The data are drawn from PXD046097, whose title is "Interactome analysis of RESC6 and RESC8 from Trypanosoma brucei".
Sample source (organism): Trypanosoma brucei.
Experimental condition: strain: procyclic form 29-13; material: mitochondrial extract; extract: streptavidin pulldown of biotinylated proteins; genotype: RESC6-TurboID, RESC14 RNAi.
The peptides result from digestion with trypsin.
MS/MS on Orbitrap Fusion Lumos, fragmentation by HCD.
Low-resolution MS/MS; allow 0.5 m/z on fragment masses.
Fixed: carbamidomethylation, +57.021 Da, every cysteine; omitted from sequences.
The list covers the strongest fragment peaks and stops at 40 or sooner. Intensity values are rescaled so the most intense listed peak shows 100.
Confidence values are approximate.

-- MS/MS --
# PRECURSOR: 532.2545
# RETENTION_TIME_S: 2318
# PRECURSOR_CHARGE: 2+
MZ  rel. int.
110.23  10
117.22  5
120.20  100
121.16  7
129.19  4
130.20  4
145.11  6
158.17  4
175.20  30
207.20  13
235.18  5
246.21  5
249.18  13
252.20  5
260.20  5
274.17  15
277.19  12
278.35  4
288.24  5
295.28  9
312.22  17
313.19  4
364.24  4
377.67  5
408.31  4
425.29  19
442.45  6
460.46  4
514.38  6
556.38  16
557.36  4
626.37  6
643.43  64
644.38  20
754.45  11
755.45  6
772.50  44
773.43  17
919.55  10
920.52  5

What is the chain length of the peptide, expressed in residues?
The peptide is 9 residues long.

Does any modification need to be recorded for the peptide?
No, none.

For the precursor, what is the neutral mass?
Result 1062.494 Da; calc: (m/z − 1.00728) × 2.

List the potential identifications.
1. GSFESMLHR (0.99)

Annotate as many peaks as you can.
{"immonium H": 110.23, "a2": 117.22, "immonium F": 120.20, "b2": 145.11, "y1-17": 158.17, "y1": 175.20, "b3-18": 274.17, "y2-17": 295.28, "y2": 312.22, "y3-17": 408.31, "y3": 425.29, "y7^2": 460.46, "y4": 556.38, "y4 M+1": 557.36, "y5-17": 626.37, "y5": 643.43, "y5 M+1": 644.38, "y6-18": 754.45, "y6": 772.50, "y6 M+1": 773.43, "y7": 919.55, "y7 M+1": 920.52}